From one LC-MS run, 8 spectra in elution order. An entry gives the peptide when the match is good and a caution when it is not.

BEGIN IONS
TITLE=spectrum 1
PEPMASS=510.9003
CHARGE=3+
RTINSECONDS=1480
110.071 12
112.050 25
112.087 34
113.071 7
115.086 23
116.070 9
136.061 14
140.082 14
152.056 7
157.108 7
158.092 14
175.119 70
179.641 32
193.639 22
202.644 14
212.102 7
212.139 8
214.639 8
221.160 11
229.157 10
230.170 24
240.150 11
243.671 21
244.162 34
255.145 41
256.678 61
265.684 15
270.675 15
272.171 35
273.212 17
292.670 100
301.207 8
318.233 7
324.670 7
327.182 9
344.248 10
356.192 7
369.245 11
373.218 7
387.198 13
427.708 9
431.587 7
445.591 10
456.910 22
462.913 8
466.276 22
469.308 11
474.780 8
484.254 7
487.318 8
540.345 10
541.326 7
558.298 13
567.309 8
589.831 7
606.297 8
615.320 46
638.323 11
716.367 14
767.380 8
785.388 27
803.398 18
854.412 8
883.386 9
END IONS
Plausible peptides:
1) (tmt)-RPGFS(ph)PT(ph)SHR - 35%
2) none of these - 65%
Measured neutral mass: 1529.679 Da
Fragment ions:
| m/z | ion |
|---|---|
| 110.071 | Imm-H |
| 112.087 | Imm-R-NH3 |
| 157.108 | y1-H2O |
| 158.092 | y1-NH3 |
| 175.119 | y1 |
| 193.639 | b1 2+ |
| 230.170 | whole tag |
| 270.675 | b3 2+ |
| 427.708 | b5 2+ |
| 540.345 | b3 |
| 854.412 | b5 |

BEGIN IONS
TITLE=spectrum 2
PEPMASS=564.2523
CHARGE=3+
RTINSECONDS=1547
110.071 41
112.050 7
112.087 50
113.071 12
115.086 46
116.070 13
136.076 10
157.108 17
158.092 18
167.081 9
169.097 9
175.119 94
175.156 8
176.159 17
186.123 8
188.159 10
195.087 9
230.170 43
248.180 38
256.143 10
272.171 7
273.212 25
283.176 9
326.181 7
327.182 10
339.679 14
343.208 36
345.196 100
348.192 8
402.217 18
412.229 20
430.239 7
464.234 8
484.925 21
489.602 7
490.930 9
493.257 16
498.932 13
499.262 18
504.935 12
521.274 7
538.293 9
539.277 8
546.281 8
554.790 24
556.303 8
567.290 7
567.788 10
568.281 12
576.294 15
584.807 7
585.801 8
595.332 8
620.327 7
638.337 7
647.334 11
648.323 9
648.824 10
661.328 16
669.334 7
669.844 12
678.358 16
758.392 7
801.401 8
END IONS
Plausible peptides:
1) (tmt)-DGHRYS(ph)RS(ph)PAR - 70%
2) (tmt)-DGHRY(ph)SRS(ph)PAR - 25%
Measured neutral mass: 1689.735 Da
Fragment ions under the best match:
| m/z | ion |
|---|---|
| 110.071 | Imm-H |
| 112.087 | Imm-R-NH3 |
| 136.076 | Imm-Y |
| 157.108 | y1-H2O |
| 158.092 | y1-NH3 |
| 175.119 | y1 |
| 230.170 | whole tag |
| 326.181 | y3-NH3 |
| 339.679 | b4-NH3 2+ |
| 343.208 | y3 |
| 345.196 | b1 |
| 348.192 | b4 2+ |
| 402.217 | b2 |
| 412.229 | y4-H3PO4 |
| 464.234 | b6-H3PO4 2+ |
| 539.277 | b3 |

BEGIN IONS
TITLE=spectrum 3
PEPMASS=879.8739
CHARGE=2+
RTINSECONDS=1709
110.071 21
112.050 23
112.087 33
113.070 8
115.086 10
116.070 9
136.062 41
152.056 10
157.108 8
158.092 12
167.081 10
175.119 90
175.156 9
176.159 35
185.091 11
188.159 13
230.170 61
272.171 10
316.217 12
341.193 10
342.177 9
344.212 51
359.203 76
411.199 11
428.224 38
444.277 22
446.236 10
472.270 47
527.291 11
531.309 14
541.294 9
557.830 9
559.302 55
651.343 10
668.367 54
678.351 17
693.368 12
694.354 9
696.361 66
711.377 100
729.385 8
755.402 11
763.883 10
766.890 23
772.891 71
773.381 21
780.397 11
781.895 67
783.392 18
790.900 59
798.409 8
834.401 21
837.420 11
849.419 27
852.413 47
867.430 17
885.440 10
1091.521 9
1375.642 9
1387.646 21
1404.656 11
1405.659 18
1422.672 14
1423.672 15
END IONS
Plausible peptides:
1) (tmt)-NQSHSS(ph)PSVS(ph)PSR - 85%
2) (tmt)-NQSHSS(ph)PS(ph)VSPSR - 10%
Chemical formula: C62[13C]4H110N21[15N]O30P2
Measured neutral mass: 1757.733 Da
Order not shown by the fragments: S6-S10, P11-S12
Fragment ions under the best match:
| m/z | ion |
|---|---|
| 110.071 | Imm-H |
| 112.087 | Imm-R-NH3 |
| 157.108 | y1-H2O |
| 158.092 | y1-NH3 |
| 167.081 | PS-H2O internal |
| 175.119 | y1 |
| 185.091 | PS internal |
| 230.170 | whole tag |
| 316.217 | a1 |
| 341.193 | y3-H2O |
| 342.177 | y3-NH3 |
| 344.212 | b1 |
| 359.203 | y3 |
| 428.224 | y4-H3PO4 |
| 444.277 | a2 |
| 472.270 | b2 |
| 527.291 | y5-H3PO4 |
| 531.309 | a3 |
| 541.294 | b3-H2O |
| 559.302 | b3 |
| 668.367 | a4 |
| 678.351 | b4-H2O |
| 696.361 | b4 |
| 711.377 | y7-H3PO4 |
| 755.402 | a5 |
| 783.392 | b5 |
| 852.413 | b6-H3PO4 |

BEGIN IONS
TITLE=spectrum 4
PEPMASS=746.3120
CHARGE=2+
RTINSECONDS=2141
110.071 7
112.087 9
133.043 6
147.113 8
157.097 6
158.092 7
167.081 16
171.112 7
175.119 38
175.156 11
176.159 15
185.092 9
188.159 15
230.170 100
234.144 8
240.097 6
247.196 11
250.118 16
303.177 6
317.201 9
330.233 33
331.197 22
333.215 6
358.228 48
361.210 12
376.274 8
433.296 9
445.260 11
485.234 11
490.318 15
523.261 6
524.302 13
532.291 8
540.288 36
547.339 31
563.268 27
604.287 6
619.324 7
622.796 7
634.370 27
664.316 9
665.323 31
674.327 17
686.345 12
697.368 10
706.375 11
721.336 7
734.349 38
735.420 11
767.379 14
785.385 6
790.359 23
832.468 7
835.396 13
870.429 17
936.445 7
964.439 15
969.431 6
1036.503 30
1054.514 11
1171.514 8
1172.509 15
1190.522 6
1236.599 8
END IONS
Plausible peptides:
1) (tmt)-MSDTGS(ph)PGM(ox)QR - 90%
Chemical formula: C52[13C]4H96N16[15N]O24PS2
Measured neutral mass: 1490.609 Da
Order not shown by the fragments: S2-D3, P7-M9
Fragment ions:
| m/z | ion |
|---|---|
| 112.087 | Imm-R-NH3 |
| 158.092 | y1-NH3 |
| 175.119 | y1 |
| 230.170 | whole tag |
| 303.177 | y2 |
| 333.215 | a1 |
| 361.210 | b1 |
| 540.288 | y5-CH4SO |
| 563.268 | b3 |
| 604.287 | y5 |
| 664.316 | b4 |
| 721.336 | b5 |
| 790.359 | b6-H3PO4 |

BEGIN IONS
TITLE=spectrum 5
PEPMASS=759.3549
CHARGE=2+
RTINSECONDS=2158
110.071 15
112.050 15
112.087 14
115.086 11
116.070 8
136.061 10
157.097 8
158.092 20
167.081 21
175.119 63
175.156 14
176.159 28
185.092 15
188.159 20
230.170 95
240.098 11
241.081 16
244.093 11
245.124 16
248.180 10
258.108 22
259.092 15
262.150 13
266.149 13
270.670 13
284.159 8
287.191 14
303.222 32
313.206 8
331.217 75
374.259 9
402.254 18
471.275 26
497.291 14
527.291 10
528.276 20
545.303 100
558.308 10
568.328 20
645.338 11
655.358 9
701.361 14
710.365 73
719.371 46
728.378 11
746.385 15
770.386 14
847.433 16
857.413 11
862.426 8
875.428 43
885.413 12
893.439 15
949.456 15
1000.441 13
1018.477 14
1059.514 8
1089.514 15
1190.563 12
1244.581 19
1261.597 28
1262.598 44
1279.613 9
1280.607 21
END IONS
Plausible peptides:
1) (tmt)-TAS(ph)SSTEPSVSR - 98%
Chemical formula: C55[13C]4H102N16[15N]O27P
Measured neutral mass: 1516.695 Da
Order not shown by the fragments: S5-E7, P8-V10
Fragment ions:
| m/z | ion |
|---|---|
| 112.087 | Imm-R-NH3 |
| 157.097 | PS-CO internal |
| 158.092 | y1-NH3 |
| 167.081 | PS-H2O internal |
| 175.119 | y1 |
| 185.092 | PS internal |
| 230.170 | whole tag |
| 245.124 | y2-NH3 |
| 262.150 | y2 |
| 266.149 | PSV-H2O internal |
| 284.159 | PSV internal |
| 303.222 | a1 |
| 331.217 | b1 |
| 374.259 | a2 |
| 402.254 | b2 |
| 471.275 | b3-H3PO4 |
| 527.291 | y5-H2O |
| 528.276 | y5-NH3 |
| 545.303 | y5 |
| 558.308 | b4-H3PO4 |
| 645.338 | b5-H3PO4 |
| 710.365 | precursor-H3PO4 2+ |
| 746.385 | b6-H3PO4 |
| 862.426 | y8 |
| 875.428 | b7-H3PO4 |
| 949.456 | y9 |
| 1018.477 | y10-H3PO4 |
| 1059.514 | b9-H3PO4 |
| 1089.514 | y11-H3PO4 |

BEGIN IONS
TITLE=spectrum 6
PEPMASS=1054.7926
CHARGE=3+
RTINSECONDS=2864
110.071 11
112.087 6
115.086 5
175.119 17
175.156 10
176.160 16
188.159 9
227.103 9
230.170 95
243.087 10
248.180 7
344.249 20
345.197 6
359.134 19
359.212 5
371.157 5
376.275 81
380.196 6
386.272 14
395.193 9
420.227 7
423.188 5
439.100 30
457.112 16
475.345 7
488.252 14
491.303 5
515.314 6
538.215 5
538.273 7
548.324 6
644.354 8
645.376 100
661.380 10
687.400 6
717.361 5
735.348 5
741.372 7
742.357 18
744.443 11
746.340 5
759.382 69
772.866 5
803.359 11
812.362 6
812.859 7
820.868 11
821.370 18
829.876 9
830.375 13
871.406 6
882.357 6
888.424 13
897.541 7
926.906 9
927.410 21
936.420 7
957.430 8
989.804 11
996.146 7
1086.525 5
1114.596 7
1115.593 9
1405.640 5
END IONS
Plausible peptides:
1) (tmt)-REEDEPEERS(ph)GDET(ph)PGSEVPGDK(tmt) - 85%
2) (tmt)-REEDEPEERSGDET(ph)PGS(ph)EVPGDK(tmt) - 10%
Chemical formula: C117[13C]8H200N32[15N]2O57P2
Measured neutral mass: 3161.356 Da
Order not shown by the fragments: P6-R9, S10-T14, P15-E18
Fragment ions under the best match:
| m/z | ion |
|---|---|
| 112.087 | Imm-R-NH3 |
| 227.103 | EP internal |
| 230.170 | whole tag |
| 371.157 | PGSE internal |
| 376.275 | y1 |
| 380.196 | b4 2+ |
| 386.272 | b1 |
| 491.303 | y2 |
| 515.314 | b2 |
| 548.324 | y3 |
| 644.354 | b3 |
| 645.376 | y4 |
| 741.372 | b4-H2O |
| 742.357 | b4-NH3 |
| 744.443 | y5 |
| 759.382 | b4 |
| 820.868 | b12-H3PO4 2+ |
| 821.370 | b12-H3PO4 2+ 13C |
| 871.406 | b5-NH3 |
| 882.357 | y14 2+ |
| 888.424 | b5 |
| 1114.596 | y9 |
| 1115.593 | y9 13C |

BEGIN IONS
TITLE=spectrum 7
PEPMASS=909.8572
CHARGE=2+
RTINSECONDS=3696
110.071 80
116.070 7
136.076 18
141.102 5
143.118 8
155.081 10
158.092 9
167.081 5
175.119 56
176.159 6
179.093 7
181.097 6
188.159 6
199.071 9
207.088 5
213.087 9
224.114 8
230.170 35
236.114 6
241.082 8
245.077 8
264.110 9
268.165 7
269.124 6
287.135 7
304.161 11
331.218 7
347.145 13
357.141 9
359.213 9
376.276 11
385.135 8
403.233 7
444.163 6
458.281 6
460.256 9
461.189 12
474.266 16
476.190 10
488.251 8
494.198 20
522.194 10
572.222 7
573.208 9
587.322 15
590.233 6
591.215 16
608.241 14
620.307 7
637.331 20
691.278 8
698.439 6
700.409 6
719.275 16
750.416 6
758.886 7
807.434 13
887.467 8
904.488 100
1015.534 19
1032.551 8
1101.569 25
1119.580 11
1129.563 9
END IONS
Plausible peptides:
1) (ac)-S(ph)ESGHS(ph)QPGLYGIER - 55%
2) (ac)-SES(ph)GHS(ph)QPGLYGIER - 45%
Measured neutral mass: 1817.700 Da
Fragment ions under the best match:
| m/z | ion |
|---|---|
| 110.071 | Imm-H |
| 136.076 | Imm-Y |
| 155.081 | PG internal |
| 158.092 | y1-NH3 |
| 175.119 | y1 |
| 241.082 | b2-H3PO4 |
| 268.165 | PGL internal |
| 287.135 | y2-NH3 |
| 304.161 | y2 |
| 385.135 | b4-H3PO4 |
| 474.266 | y4 |
| 488.251 | PGLYG internal |
| 522.194 | b5-H3PO4 |
| 620.307 | y5-NH3 |
| 637.331 | y5 |
| 750.416 | y6 |
| 807.434 | y7 |
| 887.467 | y8-NH3 |
| 904.488 | y8 |
| 1032.551 | y9 |
| 1101.569 | y10-H3PO4 |

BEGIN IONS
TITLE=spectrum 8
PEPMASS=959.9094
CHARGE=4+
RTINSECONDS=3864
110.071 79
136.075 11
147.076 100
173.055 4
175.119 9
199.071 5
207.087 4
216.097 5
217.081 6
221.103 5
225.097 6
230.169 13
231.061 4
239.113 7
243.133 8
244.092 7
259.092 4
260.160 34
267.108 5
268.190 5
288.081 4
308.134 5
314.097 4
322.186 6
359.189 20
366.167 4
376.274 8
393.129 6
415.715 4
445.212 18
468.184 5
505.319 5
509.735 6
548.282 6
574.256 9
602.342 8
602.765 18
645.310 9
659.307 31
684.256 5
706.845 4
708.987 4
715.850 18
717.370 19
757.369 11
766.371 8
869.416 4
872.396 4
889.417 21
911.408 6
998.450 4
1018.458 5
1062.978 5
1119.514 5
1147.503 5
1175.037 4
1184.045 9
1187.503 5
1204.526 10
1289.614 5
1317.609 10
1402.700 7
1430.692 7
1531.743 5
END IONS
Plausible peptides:
1) (tmt)-TRDDGDEEGLLTHS(ph)EEELEHSQDTDADDGALQ - 95%
Chemical formula: C148[13C]4H236N42[15N]O71P
Measured neutral mass: 3835.608 Da
Order not shown by the fragments: T1-D3, G5-D6, H13-A30
Fragment ions:
| m/z | ion |
|---|---|
| 110.071 | Imm-H |
| 147.076 | y1 |
| 173.055 | DG internal |
| 199.071 | DT-H2O internal |
| 207.087 | HS-H2O internal |
| 216.097 | SQ internal |
| 217.081 | DT internal |
| 221.103 | TH-H2O internal |
| 225.097 | HS internal |
| 230.169 | whole tag |
| 231.061 | DD internal |
| 239.113 | TH internal |
| 243.133 | y2-NH3 |
| 244.092 | QD internal |
| 259.092 | EE internal |
| 260.160 | y2 |
| 267.108 | EH internal |
| 288.081 | DDG internal |
| 359.189 | b4 2+ |
| 445.212 | b6 2+ |
| 468.184 | HSQD internal |
| 509.735 | b7 2+ |
| 574.256 | b8 2+ |
| 602.342 | b3 |
| 602.765 | b9 2+ |
| 659.307 | b10 2+ |
| 706.845 | b11-H2O 2+ |
| 715.850 | b11 2+ |
| 717.370 | b4 |
| 757.369 | b5-NH3 |
| 766.371 | b12 2+ |
| 869.416 | b14-H3PO4 2+ |
| 872.396 | b6-NH3 |
| 889.417 | b6 |
| 998.450 | b16-H3PO4 2+ |
| 1018.458 | b7 |
| 1062.978 | b17-H3PO4 2+ |
| 1119.514 | b18-H3PO4 2+ |
| 1147.503 | b8 |
| 1184.045 | b19-H3PO4 2+ |
| 1187.503 | b9-NH3 |
| 1204.526 | b9 |
| 1289.614 | a10 |
| 1317.609 | b10 |
| 1402.700 | a11 |
| 1430.692 | b11 |
| 1531.743 | b12 |

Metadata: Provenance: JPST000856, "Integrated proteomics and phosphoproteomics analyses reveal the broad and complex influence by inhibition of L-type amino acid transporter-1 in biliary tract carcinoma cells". The analysed material came from Homo sapiens. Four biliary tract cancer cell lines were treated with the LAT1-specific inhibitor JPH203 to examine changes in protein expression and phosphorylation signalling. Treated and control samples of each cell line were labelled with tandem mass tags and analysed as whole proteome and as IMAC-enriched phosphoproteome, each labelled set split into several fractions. Experimental condition: strain: KKU-100; material: biliary tract cancer cells; extract: IMAC phosphopeptide enrichment. Cleaved with trypsin. The spectra were recorded on Q Exactive.